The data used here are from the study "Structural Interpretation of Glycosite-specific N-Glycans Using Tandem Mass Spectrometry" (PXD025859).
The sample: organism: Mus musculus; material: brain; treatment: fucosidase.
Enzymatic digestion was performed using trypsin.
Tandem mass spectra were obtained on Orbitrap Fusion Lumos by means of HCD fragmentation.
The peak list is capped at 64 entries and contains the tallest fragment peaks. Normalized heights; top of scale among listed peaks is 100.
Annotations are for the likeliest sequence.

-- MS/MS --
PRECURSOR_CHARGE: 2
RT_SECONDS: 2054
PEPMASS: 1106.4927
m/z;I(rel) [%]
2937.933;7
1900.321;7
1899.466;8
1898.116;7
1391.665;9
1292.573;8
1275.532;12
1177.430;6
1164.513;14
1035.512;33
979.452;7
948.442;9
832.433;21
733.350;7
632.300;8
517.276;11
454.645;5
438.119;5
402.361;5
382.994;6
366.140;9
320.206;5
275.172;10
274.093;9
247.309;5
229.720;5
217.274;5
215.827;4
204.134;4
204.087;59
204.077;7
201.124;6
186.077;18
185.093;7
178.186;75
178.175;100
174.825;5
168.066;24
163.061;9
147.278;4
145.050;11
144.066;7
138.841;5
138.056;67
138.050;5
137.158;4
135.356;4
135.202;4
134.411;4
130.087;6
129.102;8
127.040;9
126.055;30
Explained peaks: 204.134 (y2) | 275.172 (y3) | 517.276 (y5) | 632.300 (y6) | 733.350 (y7) | 948.442 (y9) | 1164.513 (y11) | 1292.573 (y12) | 129.102 (y1-H2O) | 130.087 (y1-NH3) | 201.124 (a2)
Assignment: VETTTEC(+57.02)VQTDSQTDNQAGK, good, 90%
Modifications: carbamidomethylation on C7; Calculated mass: 2210.9597 Da; Intensity explained: 12%; Bond coverage: 8 of 19; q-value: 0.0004; Precursor neutral mass: 2210.971 Da; Residues whose order the peaks leave open: V1-V8, T10-D11, S12-Q13, N16-Q17, G19-K20